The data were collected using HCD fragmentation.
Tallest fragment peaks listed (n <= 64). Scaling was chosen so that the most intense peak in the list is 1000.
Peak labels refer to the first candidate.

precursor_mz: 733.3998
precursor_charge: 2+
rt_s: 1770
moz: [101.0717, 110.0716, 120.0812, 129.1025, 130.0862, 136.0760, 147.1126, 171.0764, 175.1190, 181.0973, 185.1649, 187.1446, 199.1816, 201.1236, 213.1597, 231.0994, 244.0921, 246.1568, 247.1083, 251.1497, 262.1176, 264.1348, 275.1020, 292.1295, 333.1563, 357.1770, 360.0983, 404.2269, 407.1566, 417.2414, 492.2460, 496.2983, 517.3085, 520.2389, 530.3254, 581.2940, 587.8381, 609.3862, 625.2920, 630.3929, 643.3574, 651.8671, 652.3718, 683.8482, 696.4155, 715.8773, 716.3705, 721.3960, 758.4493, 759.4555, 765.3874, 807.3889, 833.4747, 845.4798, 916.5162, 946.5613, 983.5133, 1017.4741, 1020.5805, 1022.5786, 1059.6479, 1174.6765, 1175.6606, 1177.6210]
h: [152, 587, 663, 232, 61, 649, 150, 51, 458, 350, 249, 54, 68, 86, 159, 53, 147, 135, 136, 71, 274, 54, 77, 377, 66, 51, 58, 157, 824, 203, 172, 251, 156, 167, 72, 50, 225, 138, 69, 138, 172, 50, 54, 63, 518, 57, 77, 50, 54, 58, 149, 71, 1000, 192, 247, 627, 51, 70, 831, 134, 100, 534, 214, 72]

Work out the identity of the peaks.
101.07 imm(Q)
110.07 imm(H)
136.08 imm(Y)
175.12 y1
201.12 internal-SI
244.09 internal-QD
246.16 y2
251.15 internal-IH
264.13 a2
275.10 b2-NH3
292.13 b2
357.18 internal-QDI
407.16 b3
417.24 y7++
492.25 a4
496.30 y4
520.24 b4
530.33 y9++
587.84 y10++
609.39 y5
643.36 y11-NH3++
651.87 y11++
652.37 y11++ isotope
696.42 y6
833.47 y7
946.56 y8
1059.65 y9
1174.68 y10

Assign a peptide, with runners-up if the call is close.
YQDIIHSIHLAR
Certainty: near certain

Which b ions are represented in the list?
b2, b3 and b4.

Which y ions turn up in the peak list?
y1, y2, y4, y5, y6, y7, y8, y9, y10 and y11.

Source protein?
Tyrosine-protein kinase BAZ1B (BAZ1B, Q9UIG0), residues 1025 to 1036.